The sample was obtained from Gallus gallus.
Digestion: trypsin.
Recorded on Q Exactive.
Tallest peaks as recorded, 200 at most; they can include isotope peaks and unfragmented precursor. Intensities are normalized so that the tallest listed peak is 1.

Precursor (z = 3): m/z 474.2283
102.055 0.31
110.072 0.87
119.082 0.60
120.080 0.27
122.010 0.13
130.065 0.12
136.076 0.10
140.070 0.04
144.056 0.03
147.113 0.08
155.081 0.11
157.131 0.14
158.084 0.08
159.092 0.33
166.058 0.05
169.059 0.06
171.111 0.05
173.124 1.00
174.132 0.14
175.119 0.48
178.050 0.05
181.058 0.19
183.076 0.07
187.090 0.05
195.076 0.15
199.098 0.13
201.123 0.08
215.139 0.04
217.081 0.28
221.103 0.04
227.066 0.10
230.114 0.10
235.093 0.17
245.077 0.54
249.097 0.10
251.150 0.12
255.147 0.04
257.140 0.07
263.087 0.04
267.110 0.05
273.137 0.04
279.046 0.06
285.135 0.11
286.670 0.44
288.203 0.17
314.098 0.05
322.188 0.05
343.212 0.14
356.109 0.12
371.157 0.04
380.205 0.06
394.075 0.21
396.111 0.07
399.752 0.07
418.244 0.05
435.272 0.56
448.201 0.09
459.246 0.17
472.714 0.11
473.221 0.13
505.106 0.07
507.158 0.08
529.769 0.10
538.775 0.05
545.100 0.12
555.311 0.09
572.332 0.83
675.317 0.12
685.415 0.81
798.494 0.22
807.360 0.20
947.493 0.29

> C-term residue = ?
Arginine (R).

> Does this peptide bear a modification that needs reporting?
Yes, namely methylthio (MMTS) blocking on C5.

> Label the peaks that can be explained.
y1 +R: 175.119
y2 +L: 288.203
y3 +F: 435.272
y4 +H: 572.332
y4++: 286.670
y5 +L: 685.415
y5++: 343.212
y6 +I: 798.494
y6++: 399.752
y7 +C[+45.9877]: 947.493
y8++ +E: 538.775
b2 +TQ: 230.114
y3-NH3: 418.244
y4-NH3: 555.311
y8-H2O++: 529.769
DE-CO internal: 217.081
DE-H2O internal: 227.066
C[+45.9877]I-CO internal: 235.093
DE internal: 245.077
LH internal: 251.150
HF-CO internal: 257.140
C[+45.9877]I internal: 263.087
EC[+45.9877] internal: 279.046
HF internal: 285.135
DEC[+45.9877] internal: 394.075
DEC[+45.9877]I internal: 507.158
imm(E): 102.055
imm(H): 110.072
imm(F): 120.080

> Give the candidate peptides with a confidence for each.
TQDEC[+45.9877]ILHFLR (confidence 99%)

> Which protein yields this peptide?
SWI/SNF related BAF chromatin remodeling complex subunit C2 (SMARCC2, A0A8V1A2V3), residues 663 to 673; it is shared, with other genes numbering 1.

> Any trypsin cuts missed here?
No.

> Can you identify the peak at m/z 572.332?
The m/z 572.332 peak is y4, meaning the last 4 residues (HFLR), charge 1+.